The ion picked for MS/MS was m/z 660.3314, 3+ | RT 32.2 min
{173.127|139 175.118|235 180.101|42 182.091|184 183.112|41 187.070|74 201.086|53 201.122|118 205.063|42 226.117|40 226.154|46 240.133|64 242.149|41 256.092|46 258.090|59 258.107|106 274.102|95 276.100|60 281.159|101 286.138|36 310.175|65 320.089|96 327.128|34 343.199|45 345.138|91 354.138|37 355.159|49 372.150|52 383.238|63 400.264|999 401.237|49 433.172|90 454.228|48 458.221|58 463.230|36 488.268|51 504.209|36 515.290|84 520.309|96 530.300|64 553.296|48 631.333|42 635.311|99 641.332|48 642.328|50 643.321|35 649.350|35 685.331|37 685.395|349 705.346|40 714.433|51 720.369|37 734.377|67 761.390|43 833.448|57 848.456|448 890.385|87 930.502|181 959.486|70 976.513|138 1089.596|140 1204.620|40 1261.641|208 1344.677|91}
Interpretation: LSGEALM[+15.9949]GDLQYGIDPKR - almost certain, 99%
Modified residues: oxidation on M7
Molecular formula: C85H139N23O29S
Monoisotopic mass: 1977.9830 Da
Precursor mass error: -5.4 ppm
Share of listed intensity explained: 70%
Backbone bonds with an ion: 11 of 17
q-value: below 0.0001
From protein: Uridylate kinase (pyrH, A5FMF5)
Location: 10-27
Neutral mass: 1977.972 Da
Order taken from the database: L1-S2, G3-A5, L6-M7, G13-I14, P16-K17
Labelled peaks: 173.127 a2, 175.118 y1, 183.112 b2-H2O, 187.070 int. GE, 201.086 int. EA, 201.122 b2, 205.063 int. M[+15.9949]G, 226.154 int. PK, 240.133 b3-H2O, 242.149 int. LQ, 256.092 int. SGE-H2O, 258.107 int. GEA, 274.102 int. SGE, 286.138 int. GDL, 320.089 int. M[+15.9949]GD, 343.199 y6(2+), 345.138 int. SGEA, 383.238 y3-NH3, 400.264 y3, 433.172 int. LM[+15.9949]GD, 458.221 b5, 515.290 y4, 553.296 b6-H2O, 685.395 y6, 761.390 y13(2+), 848.456 y7, 890.385 b9, 959.486 y8-NH3, 976.513 y8, 1089.596 y9, 1204.620 y10, 1261.641 y11, 1344.677 y12-CH4SO

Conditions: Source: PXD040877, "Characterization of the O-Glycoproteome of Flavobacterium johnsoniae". Organism(s): Flavobacterium johnsoniae UW101. Sample details: strain: UW101; material: soluble fraction; extract: SDS-PAGE gel bands, trypsin digest. For digestion, trypsin was used. These spectra were measured on Orbitrap Fusion Lumos.